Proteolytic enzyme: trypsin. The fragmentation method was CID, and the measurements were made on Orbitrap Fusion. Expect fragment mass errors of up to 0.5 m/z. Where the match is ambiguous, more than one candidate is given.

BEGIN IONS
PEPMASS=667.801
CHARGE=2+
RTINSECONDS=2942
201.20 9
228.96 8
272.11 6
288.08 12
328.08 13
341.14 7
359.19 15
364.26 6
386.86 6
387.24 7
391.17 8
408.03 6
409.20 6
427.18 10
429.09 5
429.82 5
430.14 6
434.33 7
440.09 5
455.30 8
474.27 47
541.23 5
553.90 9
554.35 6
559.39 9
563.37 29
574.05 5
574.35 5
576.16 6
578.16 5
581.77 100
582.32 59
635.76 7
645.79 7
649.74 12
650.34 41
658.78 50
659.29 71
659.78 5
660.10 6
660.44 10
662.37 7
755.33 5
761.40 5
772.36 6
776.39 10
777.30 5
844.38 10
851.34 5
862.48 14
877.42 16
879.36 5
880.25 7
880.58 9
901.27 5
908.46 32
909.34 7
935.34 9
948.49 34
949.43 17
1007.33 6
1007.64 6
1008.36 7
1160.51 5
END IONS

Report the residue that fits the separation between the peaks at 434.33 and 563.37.
The residue mass of glutamate (E) is 129.04, which matches the gap of 129.04.

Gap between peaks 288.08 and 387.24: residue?
The spacing comes out at 99.16. That corresponds to valine (V), residue mass 99.07.

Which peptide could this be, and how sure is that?
DDGVATNVEC(cam)VR
Confidence in the match: 99%

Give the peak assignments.
| m/z | ion |
|---|---|
| 659.29 | p-18^2+ |
| 948.49 | y8 |
| 563.37 | y4 |
| 949.43 | y8 M+1 |
| 877.42 | y7 |
| 359.19 | a4 |
| 288.08 | b3 |
| 776.39 | y6 |
| 559.39 | b6 |
| 662.37 | y5 |
| 387.24 | b4 |
| 434.33 | y3 |
| 772.36 | b8 |
| 755.33 | b8-17 |
| 541.23 | b6-18 |
| 777.30 | y6 M+1 |
| 901.27 | b9 |
| 1160.51 | b11 |

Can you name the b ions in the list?
b3, b4, b6, b8, b9 and b11.

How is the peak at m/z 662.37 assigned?
You are looking at y5 at m/z 662.37, which corresponds to the last 5 residues (VECVR), charge 1+.

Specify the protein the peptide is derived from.
C2 domain-containing protein (AB1Y20_006933, A0AB34IZQ8), residues 607 to 618.

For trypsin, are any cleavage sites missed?
No missed cleavages.